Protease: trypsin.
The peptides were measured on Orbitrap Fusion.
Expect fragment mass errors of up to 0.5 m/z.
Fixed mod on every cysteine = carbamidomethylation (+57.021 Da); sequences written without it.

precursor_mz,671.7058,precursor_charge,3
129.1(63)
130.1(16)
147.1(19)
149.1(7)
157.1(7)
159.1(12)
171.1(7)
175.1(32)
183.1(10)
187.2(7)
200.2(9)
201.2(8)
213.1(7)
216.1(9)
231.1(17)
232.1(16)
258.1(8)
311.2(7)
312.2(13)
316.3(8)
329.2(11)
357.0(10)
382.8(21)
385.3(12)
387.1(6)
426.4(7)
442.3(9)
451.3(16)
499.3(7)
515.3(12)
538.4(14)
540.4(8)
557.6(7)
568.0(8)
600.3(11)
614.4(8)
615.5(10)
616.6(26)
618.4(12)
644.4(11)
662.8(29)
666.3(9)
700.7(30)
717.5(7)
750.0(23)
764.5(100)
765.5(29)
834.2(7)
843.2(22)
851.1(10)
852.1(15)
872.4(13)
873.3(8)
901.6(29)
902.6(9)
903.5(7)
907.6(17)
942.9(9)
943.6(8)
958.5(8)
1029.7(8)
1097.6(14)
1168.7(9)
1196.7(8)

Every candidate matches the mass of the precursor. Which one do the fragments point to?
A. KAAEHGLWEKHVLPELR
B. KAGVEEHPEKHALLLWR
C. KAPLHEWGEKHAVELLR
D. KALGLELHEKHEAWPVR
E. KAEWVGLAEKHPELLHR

KAEWVGLAEKHPELLHR, candidate E.

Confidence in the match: 0.99
Peak annotations: W immonium (159.1) | y1 (175.1) | b2-NH3 (183.1) | b2 (200.2) | y3 2+ (213.1) | b4 2+ (258.1) | b3-H2O (311.2) | y2 (312.2) | b3 (329.2) | y6 2+ (382.8) | y9 3+ (387.1) | y7 2+ (451.3) | b4 or y8 2+ (515.3) | y4 (538.4) | b15 3+ (568.0) | b5 (614.4) | y10 2+ (615.5) | b11-H2O 2+ (616.6) | y12 2+ (700.7) | y13 2+ (750.0) | y6 (764.5) | y6 isotope (765.5) | y14-H2O 2+ (834.2) | y14 2+ (843.2) | y7 (901.6) | y7 isotope (902.6) | y15 2+ (907.6) | y16 2+ (942.9) | y8 (1029.7)